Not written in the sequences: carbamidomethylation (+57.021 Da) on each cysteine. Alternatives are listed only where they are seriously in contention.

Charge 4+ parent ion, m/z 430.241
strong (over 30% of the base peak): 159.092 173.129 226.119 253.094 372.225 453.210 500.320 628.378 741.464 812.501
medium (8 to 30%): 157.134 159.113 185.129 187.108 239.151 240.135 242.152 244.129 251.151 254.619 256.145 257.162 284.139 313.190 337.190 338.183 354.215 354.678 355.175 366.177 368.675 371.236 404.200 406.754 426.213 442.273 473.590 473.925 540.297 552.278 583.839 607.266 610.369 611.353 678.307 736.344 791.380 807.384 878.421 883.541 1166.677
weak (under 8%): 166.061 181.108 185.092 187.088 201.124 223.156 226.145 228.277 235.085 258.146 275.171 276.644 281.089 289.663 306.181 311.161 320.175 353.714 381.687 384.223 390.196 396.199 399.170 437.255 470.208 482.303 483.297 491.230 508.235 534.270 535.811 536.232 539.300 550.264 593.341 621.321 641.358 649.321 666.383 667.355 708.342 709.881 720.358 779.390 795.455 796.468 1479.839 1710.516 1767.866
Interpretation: VSIHDPWAALQKPQK [firm]
Mods: none | Monoisotopic mass: 1716.9311 Da | Share of listed intensity explained: 72% | Cleavages seen: 12 of 14 | Residues whose order the peaks leave open: P6-W7, Q14-K15
Assigned peaks: internal-AL-28 157.13, W immonium 159.09, a(2) 159.11, internal-SI-28 173.13, internal-AL 185.13, b(2) 187.11, internal-SI 201.12, internal-IH-28 223.16, internal-PQ 226.12, y(4)-17^2 242.15, internal-IH 251.15, internal-HD 253.09, internal-PW-28 256.15, y(2)-18 257.16, y(2)-17 258.15, y(2) 275.17, b(5)^2 276.64, internal-PW 284.14, y(5)-17^2 306.18, internal-ALQ 313.19, internal-SIH-18 320.18, internal-SIH 338.18, y(3)-18 354.22, internal-PWA 355.18, internal-IHD 366.18, y(6)^2 371.24, y(3) 372.23, internal-AALQ 384.22, internal-DPW 399.17, y(7)^2 406.75, internal-PWAA 426.21, b(4) 437.26, y(8)^2 442.27, internal-SIHD 453.21, internal-DPWA 470.21, y(12)^3 473.59, y(12)^3 13C 473.93, y(4)-17 483.30, y(4) 500.32, b(5)-18 534.27, internal-PWAAL 539.30, y(14)^3 540.30, b(5) 552.28, y(10)^2 583.84, y(5)-17 611.35, y(5) 628.38, y(11)^2 641.36, internal-PWAALQ 667.36, y(12)^2 709.88, y(6) 741.46, y(7) 812.50, y(8) 883.54, y(10) 1166.68

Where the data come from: Sample origin: Bombyx mori. Experimental condition: material: whole animal; time: pupa, day 3 post-pupation; stage: pupa. Digestion protease: trypsin. Measured on Orbitrap Exploris 480 (HCD).